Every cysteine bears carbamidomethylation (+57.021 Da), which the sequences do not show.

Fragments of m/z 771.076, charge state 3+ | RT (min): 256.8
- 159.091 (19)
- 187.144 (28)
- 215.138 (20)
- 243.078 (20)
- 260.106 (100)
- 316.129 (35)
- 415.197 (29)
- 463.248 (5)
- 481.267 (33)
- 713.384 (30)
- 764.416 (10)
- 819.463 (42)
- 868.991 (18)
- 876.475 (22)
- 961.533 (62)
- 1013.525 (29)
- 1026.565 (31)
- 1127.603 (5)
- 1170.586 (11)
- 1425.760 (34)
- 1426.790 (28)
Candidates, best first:
1. MQWEVVIGLEIHTQLATQSK, probability 90%
Modified residues: none | Formula: C103H167N27O31S | Theoretical neutral mass: 2310.2042 Da | Intensity explained: 68% | Backbone bonds with an ion: 7 of 19 | Organism: Pseudomonas putida
Fragment ions: 159.091 (immonium W), 243.078 (b2-NH3), 260.106 (b2), 316.129 (internal WE), 415.197 (internal WEV), 463.248 (y4), 713.384 (y13^2), 819.463 (y15^2), 868.991 (y16^2), 876.475 (y8), 1013.525 (y9), 1026.565 (y18^2), 1425.760 (y13)

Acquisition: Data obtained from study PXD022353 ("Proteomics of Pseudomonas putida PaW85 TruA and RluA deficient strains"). Biological source: Pseudomonas putida KT2440. The protease here was trypsin. Acquired on LTQ Orbitrap XL.